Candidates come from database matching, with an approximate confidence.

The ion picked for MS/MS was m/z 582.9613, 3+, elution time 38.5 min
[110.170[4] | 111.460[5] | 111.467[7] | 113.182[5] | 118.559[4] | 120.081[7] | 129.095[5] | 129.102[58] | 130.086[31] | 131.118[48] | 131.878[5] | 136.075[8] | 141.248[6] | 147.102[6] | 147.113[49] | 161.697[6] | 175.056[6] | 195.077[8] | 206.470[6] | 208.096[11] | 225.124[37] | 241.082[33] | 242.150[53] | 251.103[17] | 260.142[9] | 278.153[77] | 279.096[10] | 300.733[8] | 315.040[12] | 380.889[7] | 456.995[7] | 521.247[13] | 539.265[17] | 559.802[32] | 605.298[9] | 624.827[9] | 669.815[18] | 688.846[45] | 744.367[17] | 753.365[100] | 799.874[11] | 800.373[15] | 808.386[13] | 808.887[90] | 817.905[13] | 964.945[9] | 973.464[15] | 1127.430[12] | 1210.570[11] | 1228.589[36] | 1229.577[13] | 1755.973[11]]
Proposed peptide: IQEEELQRSINEMK 90%
Modified residues: none
Elemental formula: C72H123N21O27S
Theoretical neutral mass: 1745.8618 Da
Share of listed intensity explained: 58%
Cleavages seen: 5 of 13
Protein: StAR-related lipid transfer protein 7, mitochondrial (STARD7, Q9NQZ5)
Protein positions: 90-103
Taxon: Homo sapiens
Observed mass: 1745.862 Da
Order not fixed by the main ion series: I1-Q2, L6-E12
Ion assignments:
y1 147.113
y2 278.153
y9 2+ 559.802
y11 2+ 688.846
y12 2+ 753.365
b2 242.150
y1-H2O 129.102
y1-NH3 130.086
y2-H2O 260.142
y12-H2O 2+ 744.367
y13-H2O 2+ 808.386
y13-NH3 2+ 808.887
b2-NH3 225.124

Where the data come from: Taxon: Homo sapiens. Protease: trypsin. Method used for fragmentation: HCD.